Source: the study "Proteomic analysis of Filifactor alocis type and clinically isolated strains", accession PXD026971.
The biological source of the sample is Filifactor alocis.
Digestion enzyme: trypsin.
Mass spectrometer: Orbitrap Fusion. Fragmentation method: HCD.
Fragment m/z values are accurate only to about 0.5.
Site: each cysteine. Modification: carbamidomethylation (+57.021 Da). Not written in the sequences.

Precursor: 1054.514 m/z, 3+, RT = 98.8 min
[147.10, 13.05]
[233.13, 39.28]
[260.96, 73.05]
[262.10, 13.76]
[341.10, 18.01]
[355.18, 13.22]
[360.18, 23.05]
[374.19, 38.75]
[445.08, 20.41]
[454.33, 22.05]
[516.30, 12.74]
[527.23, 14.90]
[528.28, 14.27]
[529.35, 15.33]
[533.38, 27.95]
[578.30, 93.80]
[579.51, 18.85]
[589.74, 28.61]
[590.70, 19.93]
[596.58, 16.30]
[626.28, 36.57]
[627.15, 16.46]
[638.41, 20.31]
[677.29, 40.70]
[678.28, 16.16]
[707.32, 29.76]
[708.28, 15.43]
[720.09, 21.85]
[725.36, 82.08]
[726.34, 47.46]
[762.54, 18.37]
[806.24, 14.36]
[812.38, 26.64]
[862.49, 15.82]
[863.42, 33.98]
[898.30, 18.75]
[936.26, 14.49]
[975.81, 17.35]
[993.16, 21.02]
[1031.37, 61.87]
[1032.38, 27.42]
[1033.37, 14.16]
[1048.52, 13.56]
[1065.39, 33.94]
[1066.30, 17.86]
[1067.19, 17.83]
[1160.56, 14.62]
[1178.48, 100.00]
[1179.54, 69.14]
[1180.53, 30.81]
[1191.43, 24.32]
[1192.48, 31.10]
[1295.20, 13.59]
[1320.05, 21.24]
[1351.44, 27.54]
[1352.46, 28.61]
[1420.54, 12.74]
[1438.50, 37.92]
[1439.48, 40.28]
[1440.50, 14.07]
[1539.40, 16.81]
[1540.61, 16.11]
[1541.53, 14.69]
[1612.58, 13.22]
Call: EFLHVVPNELPYLATSCCPAWVSMVNK
Estimated probability: 0.99
Modifications: only the fixed ones | Molecular formula: C143H217N35O40S3 | Intensity explained: 70% | Protein match: 4Fe-4S binding domain protein (HMPREF0389_01130, D6GSP3) | Protein's organism: Filifactor alocis | Neutral mass: 3160.520 Da
Peak labels: {"y1": 147.10, "y2": 260.96, "y3": 360.18, "y9^2": 516.30, "b4": 527.23, "b9^2": 533.38, "y5": 578.30, "b10^2": 589.74, "b5": 626.28, "b5 M+1": 627.15, "b11^2": 638.41, "y6": 677.29, "y6 M+1": 678.28, "b6-18": 707.32, "b6-18 M+1": 708.28, "b12^2 or y12^2": 720.09, "b6": 725.36, "b6 M+1": 726.34, "y14^2": 806.24, "b14^2": 812.38, "y15^2 or b15^2": 862.49, "y7": 863.42, "b8": 936.26, "y9": 1031.37, "y9 M+1": 1032.38, "b9": 1065.39, "b9 M+1": 1066.30, "b10-18": 1160.56, "b10": 1178.48, "b10 M+1": 1179.54, "y10": 1191.43, "y11": 1351.44, "y11 M+1": 1352.46, "y12-18 or b12-18": 1420.54, "y12": 1438.50, "y12 M+1": 1439.48, "y13": 1539.40}